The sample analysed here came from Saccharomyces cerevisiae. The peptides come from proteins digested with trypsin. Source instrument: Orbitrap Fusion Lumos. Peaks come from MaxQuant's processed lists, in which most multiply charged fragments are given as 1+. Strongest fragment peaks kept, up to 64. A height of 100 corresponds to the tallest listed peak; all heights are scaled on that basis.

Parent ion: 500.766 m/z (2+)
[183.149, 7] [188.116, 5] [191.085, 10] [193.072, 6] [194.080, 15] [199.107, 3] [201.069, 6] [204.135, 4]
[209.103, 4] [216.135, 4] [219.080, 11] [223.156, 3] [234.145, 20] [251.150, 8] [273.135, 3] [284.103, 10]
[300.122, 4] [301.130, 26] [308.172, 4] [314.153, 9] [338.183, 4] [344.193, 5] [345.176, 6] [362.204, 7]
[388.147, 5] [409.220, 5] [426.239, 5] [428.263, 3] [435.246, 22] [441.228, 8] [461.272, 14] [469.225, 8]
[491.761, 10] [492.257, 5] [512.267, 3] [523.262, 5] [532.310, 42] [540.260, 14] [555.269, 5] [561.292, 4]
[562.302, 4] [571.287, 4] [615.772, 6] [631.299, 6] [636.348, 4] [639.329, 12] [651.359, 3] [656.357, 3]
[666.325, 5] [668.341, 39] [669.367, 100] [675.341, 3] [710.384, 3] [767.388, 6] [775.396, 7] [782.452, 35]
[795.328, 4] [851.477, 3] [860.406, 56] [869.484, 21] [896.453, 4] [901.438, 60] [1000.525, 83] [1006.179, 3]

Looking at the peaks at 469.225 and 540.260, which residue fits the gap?
Subtraction gives 71.035, which matches the residue mass of alanine (A) (71.037).

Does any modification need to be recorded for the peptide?
No, there is none to report.

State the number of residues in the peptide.
The peptide is 9 residues long.

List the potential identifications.
MSLHAVQSK
Confidence: 99%

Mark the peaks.
234.145 = y2, 362.204 = y3, 461.272 = y4, 532.310 = y5, 669.367 = y6, 782.452 = y7, 869.484 = y8, 435.246 = y8²⁺, 219.080 = b2, 469.225 = b4, 540.260 = b5, 639.329 = b6, 767.388 = b7, 216.135 = y2-H2O, 344.193 = y3-H2O, 345.176 = y3-NH3, 651.359 = y6-H2O, 851.477 = y8-H2O, 426.239 = y8-H2O²⁺, 201.069 = b2-H2O, 314.153 = b3-H2O, 191.085 = a2, 441.228 = a4, 512.267 = a5, 491.761 = precursor-H2O²⁺, 492.257 = precursor-NH3²⁺, 1000.525 = precursor, 209.103 = internal HA, 223.156 = internal LH-CO, 251.150 = internal LH, 308.172 = internal HAV, 338.183 = internal SLH, 409.220 = internal SLHA